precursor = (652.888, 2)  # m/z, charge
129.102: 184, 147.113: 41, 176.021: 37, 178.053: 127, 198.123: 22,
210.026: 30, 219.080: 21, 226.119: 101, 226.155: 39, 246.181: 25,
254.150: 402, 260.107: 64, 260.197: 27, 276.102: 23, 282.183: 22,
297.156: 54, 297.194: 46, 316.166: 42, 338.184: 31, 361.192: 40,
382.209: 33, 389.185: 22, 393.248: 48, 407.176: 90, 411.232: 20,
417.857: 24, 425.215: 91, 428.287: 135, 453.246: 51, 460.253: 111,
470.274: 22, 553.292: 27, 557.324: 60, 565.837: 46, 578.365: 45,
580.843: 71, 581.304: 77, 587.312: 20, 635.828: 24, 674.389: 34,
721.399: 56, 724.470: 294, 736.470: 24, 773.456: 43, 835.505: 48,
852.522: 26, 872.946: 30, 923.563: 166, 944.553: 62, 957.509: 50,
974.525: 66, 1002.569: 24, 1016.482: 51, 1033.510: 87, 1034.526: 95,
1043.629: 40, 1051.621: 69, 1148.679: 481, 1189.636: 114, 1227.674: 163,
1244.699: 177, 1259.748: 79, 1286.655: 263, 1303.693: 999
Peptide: [Carbamidomethyl]-VPQAQPAKPALK 85%
Intensity explained: 40% | Bonds covered: 8 of 11 | Source protein: Double-stranded RNA-binding protein Staufen homolog 1 (Stau1, Q9Z108) | Residues: 266-277 | Precursor neutral mass: 1303.761 Da | Residues whose order the peaks leave open: P6-K8, P9-A10
Labelled peaks: a1 = 129.102; y1 = 147.113; a2 = 226.155; b2 = 254.150; y2 = 260.197; PAL internal = 282.183; PQA internal = 297.156; PAK internal = 297.194; b3 = 382.209; PQAQ internal = 425.215; y4 = 428.287; b4 = 453.246; PAKPAL internal = 578.365; b5 = 581.304; y7 = 724.470; y8-NH3 = 835.505; y8 = 852.522; y9 = 923.563; b9-NH3 = 957.509; y10 = 1051.621; y11 = 1148.679

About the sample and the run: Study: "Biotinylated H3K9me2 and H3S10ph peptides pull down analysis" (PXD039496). Source species: Mus musculus. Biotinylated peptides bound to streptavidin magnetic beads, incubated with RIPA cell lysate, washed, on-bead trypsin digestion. The sample: strain: EGFP-SSC cell line; material: spermatogonial stem cell lysate; treatment: H3S10ph peptide bait; time: 48 h differentiation co-culture; extract: biotin-streptavidin peptide pull-down, on-bead digest. The protein sample was treated with trypsin for digestion. For these measurements the instrument was Orbitrap Fusion Lumos. Note that fragments of known charge are reported as if singly charged.